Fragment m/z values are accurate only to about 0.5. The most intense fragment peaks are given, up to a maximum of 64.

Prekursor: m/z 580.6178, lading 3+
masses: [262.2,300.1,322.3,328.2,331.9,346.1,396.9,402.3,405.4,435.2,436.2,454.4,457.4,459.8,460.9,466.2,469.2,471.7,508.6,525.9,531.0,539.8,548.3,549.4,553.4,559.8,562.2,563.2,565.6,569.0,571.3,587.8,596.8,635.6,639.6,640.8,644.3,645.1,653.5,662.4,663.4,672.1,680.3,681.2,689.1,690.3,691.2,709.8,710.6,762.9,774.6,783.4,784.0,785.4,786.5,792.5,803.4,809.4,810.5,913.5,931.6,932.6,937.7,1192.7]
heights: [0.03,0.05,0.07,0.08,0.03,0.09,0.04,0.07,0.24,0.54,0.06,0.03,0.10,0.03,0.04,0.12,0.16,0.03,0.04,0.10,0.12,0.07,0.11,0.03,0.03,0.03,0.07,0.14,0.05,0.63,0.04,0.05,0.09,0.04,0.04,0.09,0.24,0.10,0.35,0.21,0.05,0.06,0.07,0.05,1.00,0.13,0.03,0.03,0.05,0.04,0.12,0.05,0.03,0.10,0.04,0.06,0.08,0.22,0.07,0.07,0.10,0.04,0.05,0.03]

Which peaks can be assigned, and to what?
y2 +M[+15.9949]R	322.3
y3 +L	435.2
y4 +I	548.3
y5 +N	662.4
y6 +F	809.4
y6^2	405.4
y7^2 +Q	469.2
y8^2 +L	525.9
y10^2 +ND	640.8
y11^2 +P	689.1
b7	803.4
b7^2	402.3
b8 +Q	931.6
b8^2	466.2
b9^2 +F	539.8
b10 +N	1192.7
b10^2	596.8
b11^2 +I	653.5
b12^2 +L	709.8
b13^2 +M[+15.9949]	783.4
y6-NH3	792.5
b7-H2O	785.4
b8-H2O^2	457.4
b9-H2O^2	531.0
b10-H2O^2	587.8
b13-H2O^2	774.6
y5-H2O or b11-H2O^2	644.3
y3+i	436.2
y4+i	549.4
y5+i	663.4
b7-H2O+i	786.5
y6+i	810.5
b8+i	932.6

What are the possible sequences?
ESFPNDLQFNILM[+15.9949]R
Conf.: 0.99
Could also be: none